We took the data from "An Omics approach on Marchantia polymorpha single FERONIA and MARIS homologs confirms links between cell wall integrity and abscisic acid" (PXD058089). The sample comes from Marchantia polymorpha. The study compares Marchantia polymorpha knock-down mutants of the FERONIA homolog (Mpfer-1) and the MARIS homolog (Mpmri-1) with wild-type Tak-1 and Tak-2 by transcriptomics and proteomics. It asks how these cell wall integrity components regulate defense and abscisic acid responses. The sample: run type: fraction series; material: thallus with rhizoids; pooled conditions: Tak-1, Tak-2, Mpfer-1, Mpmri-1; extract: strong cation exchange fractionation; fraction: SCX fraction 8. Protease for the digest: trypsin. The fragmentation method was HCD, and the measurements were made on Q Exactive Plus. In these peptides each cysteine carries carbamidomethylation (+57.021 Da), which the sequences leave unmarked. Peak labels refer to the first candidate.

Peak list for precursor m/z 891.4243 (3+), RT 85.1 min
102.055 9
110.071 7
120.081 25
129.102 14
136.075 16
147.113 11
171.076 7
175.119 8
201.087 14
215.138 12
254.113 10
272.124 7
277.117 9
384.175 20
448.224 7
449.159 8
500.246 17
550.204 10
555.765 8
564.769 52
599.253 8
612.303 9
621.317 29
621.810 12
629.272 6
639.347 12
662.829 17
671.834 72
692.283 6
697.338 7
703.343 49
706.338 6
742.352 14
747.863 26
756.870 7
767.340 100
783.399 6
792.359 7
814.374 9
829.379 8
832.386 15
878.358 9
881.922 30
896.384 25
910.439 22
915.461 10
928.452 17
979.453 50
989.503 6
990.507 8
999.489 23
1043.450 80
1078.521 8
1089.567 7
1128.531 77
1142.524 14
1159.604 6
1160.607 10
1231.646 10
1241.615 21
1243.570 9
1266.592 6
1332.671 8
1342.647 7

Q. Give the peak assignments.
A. 102.06 immonium E, 110.07 immonium H, 120.08 immonium F, 129.10 y1-H2O, 136.08 immonium Y, 147.11 y1, 201.09 int AE, 215.14 int IT, 277.12 int FE, 384.18 y7^2, 448.22 y4-CH4SO, 500.25 b9^2, 555.77 b10-H2O^2, 564.77 b10^2, 599.25 y5, 612.30 b11-H2O^2, 621.32 b11^2, 629.27 b5, 662.83 b12-H2O^2, 671.83 b12^2, 703.34 y7-CH4SO, 706.34 b13-H2O^2, 742.35 b6, 756.87 b14-H2O^2, 767.34 y7, 829.38 b7, 832.39 y8-CH4SO, 896.38 y8, 910.44 b8-H2O, 928.45 b8, 979.45 y9-CH4SO, 999.49 b9, 1043.45 y9, 1078.52 y10-CH4SO, 1128.53 b10, 1142.52 y10, 1241.62 b11, 1243.57 y11

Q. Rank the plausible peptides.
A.
1) AYHEQLSVAEITSTVFEPASM[Oxidation]M[Oxidation]AK [high, 99%]

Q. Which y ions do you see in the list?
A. y1, y5, y7, y8, y9, y10 and y11.

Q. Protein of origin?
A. Tubulin alpha chain (AXG93_2953s1050, A0A176WM50), residues 272 to 295.

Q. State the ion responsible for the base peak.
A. Assignment for m/z 767.340: y7, i.e. the last 7 residues (PASMMAK), charge 1+.

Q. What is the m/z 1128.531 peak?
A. The signal at m/z 1128.531 corresponds to b10, namely the first 10 residues (AYHEQLSVAE), charge 1+.